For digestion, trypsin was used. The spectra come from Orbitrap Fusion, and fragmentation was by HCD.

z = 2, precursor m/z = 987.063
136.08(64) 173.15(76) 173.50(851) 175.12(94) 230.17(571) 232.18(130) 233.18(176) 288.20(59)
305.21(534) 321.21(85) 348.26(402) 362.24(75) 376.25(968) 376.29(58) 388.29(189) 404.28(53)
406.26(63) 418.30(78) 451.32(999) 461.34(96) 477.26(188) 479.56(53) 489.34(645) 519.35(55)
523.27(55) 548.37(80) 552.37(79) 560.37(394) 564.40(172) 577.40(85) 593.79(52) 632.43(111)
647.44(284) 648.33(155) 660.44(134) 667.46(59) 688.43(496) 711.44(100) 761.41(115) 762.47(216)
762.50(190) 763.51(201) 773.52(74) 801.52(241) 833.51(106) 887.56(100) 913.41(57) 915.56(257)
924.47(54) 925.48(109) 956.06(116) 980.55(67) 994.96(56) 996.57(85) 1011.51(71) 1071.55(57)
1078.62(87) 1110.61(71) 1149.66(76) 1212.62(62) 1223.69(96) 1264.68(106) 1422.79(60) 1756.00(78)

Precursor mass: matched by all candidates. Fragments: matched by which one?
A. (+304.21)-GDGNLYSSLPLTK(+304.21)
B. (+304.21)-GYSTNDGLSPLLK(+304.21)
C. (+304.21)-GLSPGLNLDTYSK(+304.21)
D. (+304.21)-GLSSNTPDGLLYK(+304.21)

Best fit: A

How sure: secure, 99%
Matched peaks: y1 451.32, y2 552.37, y4 762.50, b1 362.24, b2 477.26, b4 648.33, b5 761.41, b6 924.47, b7 1011.51, y3-H2O 647.44, imm(Y) 136.08, cleaved tag 305.21